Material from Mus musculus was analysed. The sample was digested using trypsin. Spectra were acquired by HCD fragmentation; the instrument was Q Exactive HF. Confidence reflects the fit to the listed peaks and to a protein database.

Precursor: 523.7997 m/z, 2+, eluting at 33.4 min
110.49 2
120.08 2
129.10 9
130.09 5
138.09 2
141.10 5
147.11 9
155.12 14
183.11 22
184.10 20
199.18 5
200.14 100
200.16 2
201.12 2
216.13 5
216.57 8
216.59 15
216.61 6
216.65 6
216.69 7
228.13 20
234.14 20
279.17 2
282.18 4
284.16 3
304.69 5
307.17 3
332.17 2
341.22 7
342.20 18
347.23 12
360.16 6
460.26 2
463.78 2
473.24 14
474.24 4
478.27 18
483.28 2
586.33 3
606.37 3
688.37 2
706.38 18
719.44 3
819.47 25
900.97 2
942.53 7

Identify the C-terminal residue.
Lysine, written K.

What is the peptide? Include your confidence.
NLLK[Succinyl]MLSK, 0.99

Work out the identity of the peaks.
y1 147.11 | y2 234.14 | y3 347.23 | y4 478.27 | y5 706.38 | y6 819.47 | b2 228.13 | b3 341.22 | y1-H2O 129.10 | y1-NH3 130.09 | y2-H2O 216.13 | y4-H2O 460.26 | y5-H2O 688.37 | a2 200.14 | int(LS-H2O) 183.11 | int(LS) 201.12 | int(MLS) 332.17 | int(LK[Succinyl]) 342.20 | int(K[Succinyl]M) 360.16 | int(LK[Succinyl]M) 473.24 | int(LLK[Succinyl]M) 586.33

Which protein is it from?
Methylglutaconyl-CoA hydratase, mitochondrial (Auh, Q9JLZ3), residues 81 to 88.

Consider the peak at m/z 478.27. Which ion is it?
The peak at m/z 478.27 is y4: the last 4 residues (MLSK), charge 1+.